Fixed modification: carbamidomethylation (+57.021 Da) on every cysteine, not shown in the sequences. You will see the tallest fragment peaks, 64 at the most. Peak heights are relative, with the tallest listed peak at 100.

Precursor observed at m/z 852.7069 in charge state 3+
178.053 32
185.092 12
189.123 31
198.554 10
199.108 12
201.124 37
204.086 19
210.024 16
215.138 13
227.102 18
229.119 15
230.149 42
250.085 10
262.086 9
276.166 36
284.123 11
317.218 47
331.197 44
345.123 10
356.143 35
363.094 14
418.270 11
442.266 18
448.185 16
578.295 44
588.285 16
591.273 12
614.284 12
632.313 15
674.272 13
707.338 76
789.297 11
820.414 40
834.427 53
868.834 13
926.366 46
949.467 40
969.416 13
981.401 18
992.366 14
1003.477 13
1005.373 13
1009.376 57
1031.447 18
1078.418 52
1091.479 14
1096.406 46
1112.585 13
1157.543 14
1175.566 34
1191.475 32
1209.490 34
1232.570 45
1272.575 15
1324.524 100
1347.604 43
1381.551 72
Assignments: 189.123 = y2 +LG, 317.218 = y3 +K, 418.270 = y4 +T, 578.295 = y5 +C, 707.338 = y6 +E, 820.414 = y7 +I, 949.467 = y8 +E, 1175.566 = y10 +PE, 588.285 = y10^2, 1232.570 = y11 +G, 1347.604 = y12 +D, 674.272 = b6, 789.297 = b7 +D, 1009.376 = b9 +GY, 1096.406 = b10 +S, 1209.490 = b11 +L, 1324.524 = b12 +D, 1381.551 = b13 +G, 868.834 = b16^2 +PEE, 201.124 = y4-17^2, 1157.543 = y10-18, 1078.418 = b10-18, 1191.475 = b11-18, 199.108 = PE-28 internal, 227.102 = PE internal, 229.119 = LD internal, 230.149 = TK internal, 262.086 = CT internal, 284.123 = GPE internal, 356.143 = PEE internal
Peptide: ATFGCHDGYSLDGPEEIECTKLG
Confidence: 99%
Modifications: only the fixed ones
Mass error: +1.7 ppm
Intensity explained: 67%
Bond coverage: 14 of 22
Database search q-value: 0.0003
From protein: Beta-2-glycoprotein 1 (APOH, P02749)
Protein positions: 230-252
Species: Homo sapiens
Termini: one end was not made by the enzyme
Residues the ladder does not order: A1-H6, G8-Y9, P14-E15, L22-G23

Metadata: Sample source (organism): Homo sapiens. The proteins underwent trypsin digestion. The instrument was Q Exactive HF.